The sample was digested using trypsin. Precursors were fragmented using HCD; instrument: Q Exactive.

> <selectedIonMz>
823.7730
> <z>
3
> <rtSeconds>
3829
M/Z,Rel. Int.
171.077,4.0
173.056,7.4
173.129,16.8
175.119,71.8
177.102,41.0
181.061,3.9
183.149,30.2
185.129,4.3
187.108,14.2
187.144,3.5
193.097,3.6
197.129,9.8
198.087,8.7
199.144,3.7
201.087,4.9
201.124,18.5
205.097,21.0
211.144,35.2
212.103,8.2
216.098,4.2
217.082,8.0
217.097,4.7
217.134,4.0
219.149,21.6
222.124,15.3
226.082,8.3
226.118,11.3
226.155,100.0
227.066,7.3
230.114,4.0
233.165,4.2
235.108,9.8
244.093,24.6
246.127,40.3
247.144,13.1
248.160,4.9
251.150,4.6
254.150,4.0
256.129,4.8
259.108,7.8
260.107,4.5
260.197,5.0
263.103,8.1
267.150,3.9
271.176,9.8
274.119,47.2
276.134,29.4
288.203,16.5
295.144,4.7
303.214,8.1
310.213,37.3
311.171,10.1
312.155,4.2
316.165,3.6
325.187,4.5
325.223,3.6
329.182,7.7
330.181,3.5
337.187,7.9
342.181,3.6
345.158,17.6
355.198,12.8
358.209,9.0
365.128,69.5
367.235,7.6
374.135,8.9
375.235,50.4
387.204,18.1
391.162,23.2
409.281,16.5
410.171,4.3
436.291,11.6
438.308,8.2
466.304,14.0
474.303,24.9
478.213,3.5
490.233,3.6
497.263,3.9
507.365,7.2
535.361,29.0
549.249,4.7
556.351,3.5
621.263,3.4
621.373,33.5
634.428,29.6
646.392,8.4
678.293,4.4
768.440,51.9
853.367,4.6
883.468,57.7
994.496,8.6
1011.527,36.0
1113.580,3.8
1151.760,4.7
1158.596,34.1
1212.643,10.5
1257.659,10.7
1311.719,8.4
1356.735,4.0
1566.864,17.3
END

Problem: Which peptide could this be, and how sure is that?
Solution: GFC[Carbamidomethyl]IAEPKPLVVFQDFFVSLR, probability 0.99

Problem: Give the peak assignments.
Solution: 175.119 (y1 +R), 288.203 (y2 +L), 375.235 (y3 +S), 474.303 (y4 +V), 621.373 (y5 +F), 768.440 (y6 +F), 883.468 (y7 +D), 1011.527 (y8 +Q), 1158.596 (y9 +F), 1257.659 (y10 +V), 1356.735 (y11 +V), 1566.864 (y13 +PL), 205.097 (b2 +GF), 365.128 (b3 +C[Carbamidomethyl]), 478.213 (b4 +I), 549.249 (b5 +A), 678.293 (b6 +E), 1113.580 (b10), 1212.643 (b11 +V), 1311.719 (b12 +V), 271.176 (y2-NH3), 358.209 (y3-NH3), 994.496 (y8-NH3), 497.263 (y8-H2O²⁺), 177.102 (a2), 310.213 (PLV internal), 337.187 (EPK-H2O internal), 345.158 (C[Carbamidomethyl]IA internal), 355.198 (EPK internal), 391.162 (FQD internal), 409.281 (PLVV internal), 410.171 (DFF internal), 436.291 (PKPL internal), 438.308 (KPLV internal), 490.233 (VFQD internal), 535.361 (PKPLV internal), 556.351 (PLVVF internal), 634.428 (PKPLVV internal)

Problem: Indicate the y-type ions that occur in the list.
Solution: y1, y2, y3, y4, y5, y6, y7, y8, y9, y10, y11 and y13.

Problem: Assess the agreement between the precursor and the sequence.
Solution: Theoretical m/z 823.7715; mass error +1.8 ppm.